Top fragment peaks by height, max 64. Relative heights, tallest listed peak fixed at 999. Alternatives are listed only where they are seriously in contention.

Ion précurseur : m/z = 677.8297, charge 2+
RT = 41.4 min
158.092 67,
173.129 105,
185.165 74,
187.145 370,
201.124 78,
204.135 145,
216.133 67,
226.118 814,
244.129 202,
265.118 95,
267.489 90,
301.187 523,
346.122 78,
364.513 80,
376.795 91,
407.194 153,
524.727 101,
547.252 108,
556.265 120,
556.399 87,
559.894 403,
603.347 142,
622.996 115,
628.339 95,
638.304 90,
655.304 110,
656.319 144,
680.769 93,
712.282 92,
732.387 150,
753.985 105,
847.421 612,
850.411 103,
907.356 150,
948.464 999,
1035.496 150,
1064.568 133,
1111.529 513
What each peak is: 204.135 [y2+], 301.187 [y3+], 603.347 [y6+], 732.387 [y7+], 847.421 [y8+], 948.464 [y9+], 1111.529 [y10+], 556.265 [y10++], 244.129 [b2+], 407.194 [b3+], 226.118 [b2-H2O+], 216.133 [a2+], 265.118 [internal YT], 346.122 [internal TDE]
Shortlist: {"[Carbamyl]-SLYTDESSKPGK": "99%"}
Molecular formula: C57H91N15O23
Intensity explained: 60%
Protein's organism: Homo sapiens
Measured neutral mass: 1353.645 Da
Stretches of unproven order: S1-L2, S7-K9, G11-K12

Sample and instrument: The sample analysed here came from Homo sapiens. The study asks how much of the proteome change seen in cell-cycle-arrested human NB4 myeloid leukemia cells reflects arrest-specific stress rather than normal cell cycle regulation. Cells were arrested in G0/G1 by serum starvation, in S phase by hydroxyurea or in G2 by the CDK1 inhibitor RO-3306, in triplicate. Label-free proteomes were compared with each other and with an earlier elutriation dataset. The enzyme used for digestion was trypsin. Precursors were fragmented using HCD.